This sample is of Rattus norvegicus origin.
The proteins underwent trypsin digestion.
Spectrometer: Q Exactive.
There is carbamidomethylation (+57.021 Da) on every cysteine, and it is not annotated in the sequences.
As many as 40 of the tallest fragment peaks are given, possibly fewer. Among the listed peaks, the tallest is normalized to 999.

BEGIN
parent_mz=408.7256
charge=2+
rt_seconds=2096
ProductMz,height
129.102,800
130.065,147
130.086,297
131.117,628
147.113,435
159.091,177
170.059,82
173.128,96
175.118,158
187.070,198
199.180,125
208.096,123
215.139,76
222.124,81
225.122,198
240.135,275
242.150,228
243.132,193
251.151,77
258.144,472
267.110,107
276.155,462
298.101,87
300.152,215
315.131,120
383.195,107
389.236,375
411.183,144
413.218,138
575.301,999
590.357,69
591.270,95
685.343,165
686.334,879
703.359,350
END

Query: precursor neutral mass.
Mass (neutral) 815.437 Da, computed as (m/z − 1.00728) × 2.

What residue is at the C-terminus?
Lysine [K].

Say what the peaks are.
[(147.113, "y1 +K"), (276.155, "y2 +E"), (389.236, "y3 +L"), (575.301, "y5 +GE"), (703.359, "y6 +Q"), (242.150, "b2 +LQ"), (129.102, "y1-18"), (130.086, "y1-17"), (258.144, "y2-18"), (685.343, "y6-18"), (686.334, "y6-17"), (225.122, "b2-17"), (411.183, "b4-17"), (187.070, "int(GE)"), (215.139, "int(EL-28)"), (243.132, "int(EL)"), (300.152, "int(GEL)"), (315.131, "int(QGE)")]

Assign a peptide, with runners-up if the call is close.
LQGELEK (98%)

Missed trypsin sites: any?
No site was missed.

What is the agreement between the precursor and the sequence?
Theoretical m/z = 408.7267, thus error = -2.7 ppm.

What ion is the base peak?
The peak at m/z 575.301 comes from y5, that is, the last 5 residues (GELEK), charge 1+.

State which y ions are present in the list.
y1, y2, y3, y5 and y6.